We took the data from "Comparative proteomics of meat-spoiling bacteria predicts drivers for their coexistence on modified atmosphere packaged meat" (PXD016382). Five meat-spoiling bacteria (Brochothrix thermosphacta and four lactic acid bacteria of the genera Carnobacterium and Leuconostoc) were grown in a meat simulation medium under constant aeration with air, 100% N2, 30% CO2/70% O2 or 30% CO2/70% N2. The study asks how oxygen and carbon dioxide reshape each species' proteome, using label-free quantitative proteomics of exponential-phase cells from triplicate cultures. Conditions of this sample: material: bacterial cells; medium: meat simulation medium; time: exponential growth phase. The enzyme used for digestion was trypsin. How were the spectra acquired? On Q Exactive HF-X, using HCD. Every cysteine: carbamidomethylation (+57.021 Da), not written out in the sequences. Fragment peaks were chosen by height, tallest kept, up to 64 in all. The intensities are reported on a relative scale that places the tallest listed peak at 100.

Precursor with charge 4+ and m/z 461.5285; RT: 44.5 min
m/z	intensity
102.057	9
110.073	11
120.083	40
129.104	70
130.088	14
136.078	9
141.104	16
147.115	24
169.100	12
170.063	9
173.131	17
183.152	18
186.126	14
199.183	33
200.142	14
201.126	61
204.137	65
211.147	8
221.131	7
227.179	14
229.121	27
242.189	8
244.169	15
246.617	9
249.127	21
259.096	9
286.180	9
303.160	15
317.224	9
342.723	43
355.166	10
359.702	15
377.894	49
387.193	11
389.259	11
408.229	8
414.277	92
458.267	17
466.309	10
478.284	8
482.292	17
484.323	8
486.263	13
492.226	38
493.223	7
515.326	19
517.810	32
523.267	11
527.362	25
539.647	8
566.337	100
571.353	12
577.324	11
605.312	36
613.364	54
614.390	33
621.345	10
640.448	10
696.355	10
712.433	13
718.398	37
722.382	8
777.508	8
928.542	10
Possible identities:
#1 LLKEEVPAGEHIIPIGK | 0.99
Mods: none; Elemental formula: C85H143N21O24; Theoretical neutral mass: 1842.0615 Da; Precursor mass error: +12.7 ppm; Share of listed intensity explained: 69%; Backbone bonds with an ion: 13 of 16; Order not fixed by the main ion series: K3-E4, G9-E10
Assigned peaks:
m/z 147.115: y1 +K
m/z 204.137: y2 +G
m/z 317.224: y3 +I
m/z 414.277: y4 +P
m/z 527.362: y5 +I
m/z 640.448: y6 +I
m/z 777.508: y7 +H
m/z 389.259: y7(2+)
m/z 482.292: y9(2+) +GE
m/z 517.810: y10(2+) +A
m/z 566.337: y11(2+) +P
m/z 377.894: y11(3+)
m/z 539.647: y15(3+)
m/z 227.179: b2 +LL
m/z 484.323: b4 +KE
m/z 613.364: b5 +E
m/z 712.433: b6 +V
m/z 129.104: y1-H2O
m/z 130.088: y1-NH3
m/z 186.126: y2-H2O
m/z 466.309: b4-H2O
m/z 199.183: a2
m/z 141.104: int. PA-CO
m/z 169.100: int. PA
m/z 183.152: int. IP-CO
m/z 201.126: int. EV-CO
m/z 211.147: int. IP
m/z 229.121: int. EV
m/z 242.189: int. LK
m/z 259.096: int. EE
m/z 355.166: int. PAGE
m/z 387.193: int. KEE
m/z 486.263: int. KEEV
m/z 492.226: int. PAGEH
m/z 605.312: int. PAGEHI
m/z 102.057: E immonium
m/z 110.073: H immonium